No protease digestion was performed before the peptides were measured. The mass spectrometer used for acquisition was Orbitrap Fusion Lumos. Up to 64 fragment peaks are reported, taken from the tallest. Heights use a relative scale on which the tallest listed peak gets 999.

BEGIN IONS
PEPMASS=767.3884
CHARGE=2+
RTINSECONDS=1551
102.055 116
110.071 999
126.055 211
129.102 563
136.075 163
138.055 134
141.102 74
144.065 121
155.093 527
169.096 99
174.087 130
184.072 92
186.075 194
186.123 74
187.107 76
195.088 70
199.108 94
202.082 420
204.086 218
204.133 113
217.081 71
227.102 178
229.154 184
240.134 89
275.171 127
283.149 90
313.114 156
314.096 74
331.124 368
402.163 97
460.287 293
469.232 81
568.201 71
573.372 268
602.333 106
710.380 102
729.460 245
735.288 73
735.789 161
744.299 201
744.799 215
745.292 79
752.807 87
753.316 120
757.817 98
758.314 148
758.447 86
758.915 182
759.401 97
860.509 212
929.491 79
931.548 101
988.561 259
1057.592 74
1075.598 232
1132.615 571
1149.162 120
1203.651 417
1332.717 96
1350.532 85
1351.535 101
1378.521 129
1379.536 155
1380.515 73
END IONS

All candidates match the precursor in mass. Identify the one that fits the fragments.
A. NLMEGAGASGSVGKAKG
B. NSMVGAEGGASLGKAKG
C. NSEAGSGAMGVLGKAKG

The answer is C. Ion matches (b and y): 4 for A, 7 for B and 17 for C.

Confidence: confident, 99%
Fragment assignments:
102.055: imm E
174.087: a2
184.072: b2-H2O
186.123: y2-H2O
187.107: y2-NH3
202.082: b2
204.133: y2
217.081: internal SE
275.171: y3
313.114: b3-H2O
314.096: b3-NH3
331.124: b3
402.163: b4
460.287: y5
573.372: y6
602.333: y14++
710.380: y16++
729.460: y8
860.509: y9
931.548: y10
988.561: y11
1057.592: y12-H2O
1075.598: y12
1132.615: y13
1203.651: y14
1332.717: y15